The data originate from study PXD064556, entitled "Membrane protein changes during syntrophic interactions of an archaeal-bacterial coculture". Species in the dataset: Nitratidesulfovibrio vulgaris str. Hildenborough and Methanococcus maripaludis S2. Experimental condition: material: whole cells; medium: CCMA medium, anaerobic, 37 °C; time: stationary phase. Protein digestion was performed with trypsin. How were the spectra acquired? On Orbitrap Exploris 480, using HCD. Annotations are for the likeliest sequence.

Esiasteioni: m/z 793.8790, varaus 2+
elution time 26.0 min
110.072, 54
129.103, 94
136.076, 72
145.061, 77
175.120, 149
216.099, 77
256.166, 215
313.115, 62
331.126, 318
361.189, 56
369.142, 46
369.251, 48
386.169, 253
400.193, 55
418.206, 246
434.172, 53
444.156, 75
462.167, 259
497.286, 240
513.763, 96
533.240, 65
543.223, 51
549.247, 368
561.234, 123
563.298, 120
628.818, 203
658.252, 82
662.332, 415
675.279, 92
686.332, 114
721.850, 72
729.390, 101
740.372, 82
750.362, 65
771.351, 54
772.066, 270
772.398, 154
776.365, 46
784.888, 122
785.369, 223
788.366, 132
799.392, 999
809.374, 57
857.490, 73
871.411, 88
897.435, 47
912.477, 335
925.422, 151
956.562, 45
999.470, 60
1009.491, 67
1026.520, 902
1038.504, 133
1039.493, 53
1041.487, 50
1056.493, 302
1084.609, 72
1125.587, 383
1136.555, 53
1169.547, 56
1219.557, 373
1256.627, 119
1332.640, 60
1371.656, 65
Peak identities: y1 = 175.12, y3 = 361.19, y4 = 418.21, y5 = 549.25, y6 = 662.33, y7 = 799.39, y8 = 912.48, y9 = 1026.52, y9++ = 513.76, y10 = 1125.59, y10++ = 563.30, y11 = 1256.63, y11++ = 628.82, y12 = 1371.66, y12++ = 686.33, y13++ = 721.85, y14++ = 750.36, b2 = 145.06, b3 = 216.10, b4 = 331.13, b5 = 462.17, b6 = 561.23, b7 = 675.28, b8 = 788.37, b9 = 925.42, b10 = 1038.50, b11 = 1169.55, y4-H2O = 400.19, y9-NH3 = 1009.49, b4-H2O = 313.12, b5-H2O = 444.16, b6-H2O = 543.22, b7-NH3 = 658.25, a5 = 434.17, a6 = 533.24, precursor-NH3++ = 785.37, Imm-H = 110.07
Possible peptides:
#1 SGADMVNIHLMGGER (99%)
Precursor mass error: +5.9 ppm
Intensity explained: 69%
Backbone bonds with an ion: 13 of 14
From protein: Orotidine 5'-phosphate decarboxylase (pyrF, Q72DM8)
Precursor neutral mass: 1585.743 Da
Stretches of unproven order: G13-E14
Another precursor seems to contribute: AALIYGQMNEPPGAR, charge 2, m/z 794.41; its peaks: b3 = 256.17, b4 = 369.25, y5 = 497.29, y7 = 740.37, y8 = 871.41, y9 = 999.47, y10 = 1056.49, y11 = 1219.56, y12 = 1332.64